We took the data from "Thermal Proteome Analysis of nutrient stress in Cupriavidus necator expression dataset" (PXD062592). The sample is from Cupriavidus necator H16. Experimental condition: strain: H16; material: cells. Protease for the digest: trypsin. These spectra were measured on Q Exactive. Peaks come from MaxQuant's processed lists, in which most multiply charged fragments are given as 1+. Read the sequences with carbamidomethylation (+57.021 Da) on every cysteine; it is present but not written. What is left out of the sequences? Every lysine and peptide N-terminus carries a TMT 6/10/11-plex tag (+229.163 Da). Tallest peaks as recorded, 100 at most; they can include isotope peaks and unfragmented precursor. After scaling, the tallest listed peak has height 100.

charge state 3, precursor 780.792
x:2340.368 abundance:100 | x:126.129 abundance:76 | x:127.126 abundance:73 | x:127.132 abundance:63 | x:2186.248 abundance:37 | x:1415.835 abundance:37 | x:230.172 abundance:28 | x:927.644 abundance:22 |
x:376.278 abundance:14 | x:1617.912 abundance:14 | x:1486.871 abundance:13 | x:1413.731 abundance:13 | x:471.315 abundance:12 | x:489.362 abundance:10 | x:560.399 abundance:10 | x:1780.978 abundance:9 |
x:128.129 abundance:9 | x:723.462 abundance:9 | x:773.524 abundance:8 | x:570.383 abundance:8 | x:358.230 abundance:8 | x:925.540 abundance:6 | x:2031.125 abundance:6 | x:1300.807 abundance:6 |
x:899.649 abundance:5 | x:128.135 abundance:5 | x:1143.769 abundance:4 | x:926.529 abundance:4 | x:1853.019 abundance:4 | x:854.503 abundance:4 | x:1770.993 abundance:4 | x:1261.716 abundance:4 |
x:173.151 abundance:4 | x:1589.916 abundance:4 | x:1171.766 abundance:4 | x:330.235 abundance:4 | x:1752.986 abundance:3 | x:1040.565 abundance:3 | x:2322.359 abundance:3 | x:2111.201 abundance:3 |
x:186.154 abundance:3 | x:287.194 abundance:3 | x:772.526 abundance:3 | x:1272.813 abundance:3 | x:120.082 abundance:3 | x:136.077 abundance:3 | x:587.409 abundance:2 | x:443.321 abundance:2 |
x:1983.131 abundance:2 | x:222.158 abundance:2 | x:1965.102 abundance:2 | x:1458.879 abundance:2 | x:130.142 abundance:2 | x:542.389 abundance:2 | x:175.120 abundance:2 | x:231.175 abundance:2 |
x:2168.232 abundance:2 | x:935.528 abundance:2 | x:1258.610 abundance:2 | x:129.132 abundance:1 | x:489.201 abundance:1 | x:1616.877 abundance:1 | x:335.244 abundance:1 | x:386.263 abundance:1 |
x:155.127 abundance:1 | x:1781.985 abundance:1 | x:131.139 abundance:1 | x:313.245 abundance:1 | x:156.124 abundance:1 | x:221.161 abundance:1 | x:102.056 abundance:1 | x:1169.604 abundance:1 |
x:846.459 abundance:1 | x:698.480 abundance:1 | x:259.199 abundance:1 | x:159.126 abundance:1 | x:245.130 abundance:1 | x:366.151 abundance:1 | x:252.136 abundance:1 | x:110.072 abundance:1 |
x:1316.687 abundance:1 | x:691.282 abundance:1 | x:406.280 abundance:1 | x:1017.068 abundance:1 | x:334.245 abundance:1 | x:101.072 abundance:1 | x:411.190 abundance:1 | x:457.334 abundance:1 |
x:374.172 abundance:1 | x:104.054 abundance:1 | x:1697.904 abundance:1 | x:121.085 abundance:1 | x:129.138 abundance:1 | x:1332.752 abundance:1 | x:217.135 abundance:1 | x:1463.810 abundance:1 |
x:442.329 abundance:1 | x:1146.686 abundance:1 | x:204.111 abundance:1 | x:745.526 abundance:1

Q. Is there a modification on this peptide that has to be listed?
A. None.

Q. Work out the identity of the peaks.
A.
102.056,Imm-E
104.054,Imm-M
120.082,Imm-F
121.085,Imm-F 13C
126.129,tag reporter
127.126,tag reporter
127.132,tag reporter
128.129,tag reporter
128.135,tag reporter
129.132,tag reporter
129.138,tag reporter
130.142,tag reporter
131.139,tag reporter
136.077,Imm-Y
217.135,internal PF-CO
230.172,intact tag
231.175,intact tag 13C
245.130,internal PF
259.199,a1
287.194,b1
330.235,a2
358.230,b2
366.151,internal AMY
374.172,internal PFE
376.278,y1
443.321,a3
457.334,internal VK
471.315,b3
489.201,internal PFED
489.362,y2
542.389,y3-H2O
560.399,y3
570.383,b4
691.282,internal PFEDAM
723.462,y4
854.503,y5
899.649,a5
925.540,y6
926.529,y12-H2O^2+
927.644,b5
935.528,y12^2+
1040.565,y7
1143.769,a7
1169.604,y8
1171.766,b7
1272.813,a8
1300.807,b8
1316.687,y9
1413.731,y10
1415.835,b9
1458.879,a10
1486.871,b10
1589.916,a11
1617.912,b11
1752.986,y11-H2O
1770.993,y11
1780.978,b12
1781.985,b12 13C
1853.019,y12-NH3
1965.102,b14
1983.131,y13
2340.368,parent

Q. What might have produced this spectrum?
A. GALVKPFEDAMYALK
Assignment confidence: 99%

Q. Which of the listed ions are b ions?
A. b1, b2, b3, b4, b5, b7, b8, b9, b10, b11, b12 and b14.

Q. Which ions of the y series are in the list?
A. y1, y2, y3, y4, y5, y6, y7, y8, y9, y10, y11, y12 and y13.

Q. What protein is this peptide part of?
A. Periplasmic chaperone PpiD (H16_A1499, Q0KBJ0), residues 338 to 352.

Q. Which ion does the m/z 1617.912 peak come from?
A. The ion b11 gives the peak at m/z 1617.912; it corresponds to the first 11 residues (GALVKPFEDAM), charge 1+.